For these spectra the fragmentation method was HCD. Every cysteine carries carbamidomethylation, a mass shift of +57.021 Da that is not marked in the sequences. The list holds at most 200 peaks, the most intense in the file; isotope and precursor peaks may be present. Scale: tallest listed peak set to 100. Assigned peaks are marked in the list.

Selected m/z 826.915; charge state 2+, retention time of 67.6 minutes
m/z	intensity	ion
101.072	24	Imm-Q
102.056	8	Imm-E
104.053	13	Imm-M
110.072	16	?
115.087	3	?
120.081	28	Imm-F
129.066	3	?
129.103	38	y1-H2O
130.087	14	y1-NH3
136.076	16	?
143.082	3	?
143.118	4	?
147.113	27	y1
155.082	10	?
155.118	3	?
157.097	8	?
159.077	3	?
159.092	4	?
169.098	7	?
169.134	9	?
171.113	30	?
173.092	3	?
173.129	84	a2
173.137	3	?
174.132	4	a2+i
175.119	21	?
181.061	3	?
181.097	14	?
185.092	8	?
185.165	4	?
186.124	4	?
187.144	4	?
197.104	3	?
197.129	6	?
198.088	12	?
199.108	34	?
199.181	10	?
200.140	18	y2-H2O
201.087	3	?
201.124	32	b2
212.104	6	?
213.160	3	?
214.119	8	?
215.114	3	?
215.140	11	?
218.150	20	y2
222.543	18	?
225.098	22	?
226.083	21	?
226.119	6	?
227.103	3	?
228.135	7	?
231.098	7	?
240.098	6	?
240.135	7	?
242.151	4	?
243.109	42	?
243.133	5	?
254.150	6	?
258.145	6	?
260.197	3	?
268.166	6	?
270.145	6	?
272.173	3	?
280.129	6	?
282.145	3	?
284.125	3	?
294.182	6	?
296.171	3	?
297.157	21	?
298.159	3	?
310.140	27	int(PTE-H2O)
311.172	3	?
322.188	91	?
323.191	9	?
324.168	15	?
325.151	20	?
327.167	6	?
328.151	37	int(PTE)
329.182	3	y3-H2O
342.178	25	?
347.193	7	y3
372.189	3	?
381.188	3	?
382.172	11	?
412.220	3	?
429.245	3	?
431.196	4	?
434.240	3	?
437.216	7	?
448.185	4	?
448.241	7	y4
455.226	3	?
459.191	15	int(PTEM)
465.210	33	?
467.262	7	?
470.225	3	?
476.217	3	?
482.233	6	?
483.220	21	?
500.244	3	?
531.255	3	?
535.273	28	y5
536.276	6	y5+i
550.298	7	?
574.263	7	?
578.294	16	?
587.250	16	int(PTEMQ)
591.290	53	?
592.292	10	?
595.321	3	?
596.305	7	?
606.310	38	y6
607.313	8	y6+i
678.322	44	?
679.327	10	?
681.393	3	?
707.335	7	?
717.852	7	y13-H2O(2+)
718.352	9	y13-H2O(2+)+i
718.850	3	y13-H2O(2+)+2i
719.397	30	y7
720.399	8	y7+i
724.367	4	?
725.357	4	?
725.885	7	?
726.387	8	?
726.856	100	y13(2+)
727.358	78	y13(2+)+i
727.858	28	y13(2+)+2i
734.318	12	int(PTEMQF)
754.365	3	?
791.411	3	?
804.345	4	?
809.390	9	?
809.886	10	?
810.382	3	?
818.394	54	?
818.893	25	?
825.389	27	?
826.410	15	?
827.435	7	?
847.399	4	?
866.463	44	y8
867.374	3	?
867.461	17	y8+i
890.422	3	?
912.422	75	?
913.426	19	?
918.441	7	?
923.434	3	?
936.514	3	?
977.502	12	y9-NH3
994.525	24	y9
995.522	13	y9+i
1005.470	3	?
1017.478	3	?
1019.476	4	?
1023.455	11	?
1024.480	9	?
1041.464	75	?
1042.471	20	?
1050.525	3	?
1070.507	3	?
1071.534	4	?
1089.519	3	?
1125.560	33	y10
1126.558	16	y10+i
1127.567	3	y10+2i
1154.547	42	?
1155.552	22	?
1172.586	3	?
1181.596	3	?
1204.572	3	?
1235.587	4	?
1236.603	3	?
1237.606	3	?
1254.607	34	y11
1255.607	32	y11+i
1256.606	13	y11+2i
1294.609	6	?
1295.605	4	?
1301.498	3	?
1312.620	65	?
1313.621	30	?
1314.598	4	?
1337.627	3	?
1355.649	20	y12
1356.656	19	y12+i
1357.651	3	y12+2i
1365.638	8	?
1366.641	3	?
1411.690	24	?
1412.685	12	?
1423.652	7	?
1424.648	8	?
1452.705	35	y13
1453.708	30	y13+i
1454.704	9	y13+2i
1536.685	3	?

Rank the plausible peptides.
TVPTEMQFLASTEAK
Match confidence: high, 99%
Apparently also in the isolation window: QNVGTLESFSPGDFR (2+, m/z 827.40): 175.119 -> y1, 243.109 -> b2, 322.188 -> y2, 342.178 -> b3, 437.216 -> y3, 500.244 -> b5, 591.290 -> y5, 678.322 -> y6, 825.389 -> y7, 912.422 -> y8, 1041.464 -> y9, 1154.547 -> y10, 1312.620 -> y12, 1411.690 -> y13